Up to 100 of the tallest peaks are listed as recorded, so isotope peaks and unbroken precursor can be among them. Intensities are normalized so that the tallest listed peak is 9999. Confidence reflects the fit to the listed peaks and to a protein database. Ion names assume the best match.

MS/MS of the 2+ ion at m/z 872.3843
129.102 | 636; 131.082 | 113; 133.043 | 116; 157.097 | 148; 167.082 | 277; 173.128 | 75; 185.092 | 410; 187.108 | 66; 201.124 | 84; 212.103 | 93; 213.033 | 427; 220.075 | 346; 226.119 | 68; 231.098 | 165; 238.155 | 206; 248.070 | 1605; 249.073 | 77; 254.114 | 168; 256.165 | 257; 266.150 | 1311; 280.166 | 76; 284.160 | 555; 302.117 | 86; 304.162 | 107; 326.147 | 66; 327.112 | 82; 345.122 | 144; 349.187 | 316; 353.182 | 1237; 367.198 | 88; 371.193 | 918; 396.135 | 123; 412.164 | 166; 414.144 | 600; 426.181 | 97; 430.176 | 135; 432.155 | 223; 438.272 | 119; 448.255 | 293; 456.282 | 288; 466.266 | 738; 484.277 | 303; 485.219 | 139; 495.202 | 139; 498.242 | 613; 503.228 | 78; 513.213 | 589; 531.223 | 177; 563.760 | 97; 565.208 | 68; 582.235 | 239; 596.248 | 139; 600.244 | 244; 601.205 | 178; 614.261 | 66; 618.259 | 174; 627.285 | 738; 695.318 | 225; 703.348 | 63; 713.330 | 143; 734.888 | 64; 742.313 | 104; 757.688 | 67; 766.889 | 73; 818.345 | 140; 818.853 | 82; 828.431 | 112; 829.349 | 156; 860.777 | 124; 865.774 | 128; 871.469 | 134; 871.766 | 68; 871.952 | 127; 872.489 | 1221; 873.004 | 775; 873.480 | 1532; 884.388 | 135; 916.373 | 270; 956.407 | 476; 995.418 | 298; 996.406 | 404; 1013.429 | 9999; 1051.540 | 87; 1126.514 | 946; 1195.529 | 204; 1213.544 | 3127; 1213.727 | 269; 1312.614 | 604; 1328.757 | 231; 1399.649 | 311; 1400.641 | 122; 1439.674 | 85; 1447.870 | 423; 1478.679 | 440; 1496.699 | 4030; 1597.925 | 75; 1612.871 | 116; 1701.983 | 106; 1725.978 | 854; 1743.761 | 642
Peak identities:
133.04  immonium C(cam)
157.10  PS-CO internal
167.08  PS-H2O internal
173.13  SI-CO internal
185.09  PS internal
187.11  SV internal
201.12  SI internal
220.08  a2
248.07  b2
249.07  b2 M+1
266.15  PSV-H2O internal
284.16  PSV internal
304.16  y2
327.11  b3-H2O
345.12  b3
371.19  PSVS internal
414.14  b4-H2O
432.16  b4
484.28  PSVSI internal
498.24  y3
503.23  a5
513.21  b5-H2O
531.22  b5
563.76  y9^2
600.24  b6-H2O
618.26  b6
627.29  y4
713.33  b7-H2O
742.31  y5
829.35  y6
916.37  y7
995.42  y8-H2O
996.41  y8-NH3
1013.43  y8
1126.51  y9
1195.53  y10-H2O
1213.54  y10
1312.61  y11
1399.65  y12
1400.64  y12 M+1
1478.68  y13-H2O
1496.70  y13
1743.76  precursor
Proposed peptide: SC(+57.02)PSVSIPSSDEH(+57.02)RE
Reliability: fairly confident, 90%
PTMs: carbamidomethylation on C2 and carbamidomethylation on H13
Monoisotopic mass: 1742.7530 Da
Matched intensity: 68%
Bonds covered: 12 of 14
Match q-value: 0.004
Protein: Serine/threonine-protein kinase Sgk3 (SGK3, Q96BR1)
Position in protein: 12-26
Species: Homo sapiens
Measured neutral mass: 1742.754 Da
Order not shown by the fragments: S1-C2, R14-E15

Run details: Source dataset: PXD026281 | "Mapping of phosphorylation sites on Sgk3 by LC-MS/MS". The sample material stems from Homo sapiens. Recorded for this sample: strain: HEK 293T cells (expression host); material: purified recombinant Sgk3 protein; extract: GluC digest. Protease used: Glu-C. Data were collected on Q Exactive. The software merged each recognised isotope cluster into one peak at charge 1.